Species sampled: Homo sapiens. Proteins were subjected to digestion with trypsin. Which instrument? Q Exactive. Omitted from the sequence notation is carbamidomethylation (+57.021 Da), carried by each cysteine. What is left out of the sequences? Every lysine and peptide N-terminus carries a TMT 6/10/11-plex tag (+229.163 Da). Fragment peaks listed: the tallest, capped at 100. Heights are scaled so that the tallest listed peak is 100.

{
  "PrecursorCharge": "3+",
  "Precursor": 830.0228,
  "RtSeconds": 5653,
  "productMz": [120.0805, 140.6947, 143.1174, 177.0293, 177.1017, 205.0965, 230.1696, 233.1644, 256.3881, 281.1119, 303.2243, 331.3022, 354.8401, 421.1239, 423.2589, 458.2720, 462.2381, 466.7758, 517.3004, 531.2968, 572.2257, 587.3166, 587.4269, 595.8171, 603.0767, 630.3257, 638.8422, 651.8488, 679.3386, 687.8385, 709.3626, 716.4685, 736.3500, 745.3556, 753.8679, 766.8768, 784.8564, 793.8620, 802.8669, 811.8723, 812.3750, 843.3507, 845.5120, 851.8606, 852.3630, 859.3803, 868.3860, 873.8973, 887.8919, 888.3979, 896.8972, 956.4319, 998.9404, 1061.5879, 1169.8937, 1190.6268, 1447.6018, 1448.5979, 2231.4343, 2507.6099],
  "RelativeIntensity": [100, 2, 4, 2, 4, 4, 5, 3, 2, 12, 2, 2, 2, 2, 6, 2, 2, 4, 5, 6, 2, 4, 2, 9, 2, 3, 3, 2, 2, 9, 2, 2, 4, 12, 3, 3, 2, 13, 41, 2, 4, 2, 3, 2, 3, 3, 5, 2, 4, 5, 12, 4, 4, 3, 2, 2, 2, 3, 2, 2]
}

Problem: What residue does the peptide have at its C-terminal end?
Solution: Residue: aspartate (D).

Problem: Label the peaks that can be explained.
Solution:
120.0805	immonium F
177.1017	internal-GF-CO
205.0965	internal-GF
230.1696	intact tag
281.1119	y2
423.2589	b3²⁺
466.7758	b4²⁺
531.2968	b5²⁺
587.4269	b1
595.8171	b6²⁺
630.3257	b7-H3PO4²⁺
687.8385	b8-H3PO4²⁺
716.4685	b2
745.3556	b9-H3PO4²⁺
802.8669	b10-H3PO4²⁺
843.3507	b10-NH3²⁺
845.5120	b3
851.8606	b10²⁺
852.3630	b10²⁺ 13C
868.3860	b11-H3PO4²⁺
896.8972	b12-H3PO4²⁺
998.9404	b14-H3PO4²⁺
1061.5879	b5
1190.6268	b6

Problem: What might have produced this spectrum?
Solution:
1. KEESEES[Phospho]DDDMGFGLFD - 99%

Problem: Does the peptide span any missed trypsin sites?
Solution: Number missed: 1, directly after K1.

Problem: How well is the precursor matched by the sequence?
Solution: The calculated m/z comes out at 830.0220, for an error of +0.9 ppm.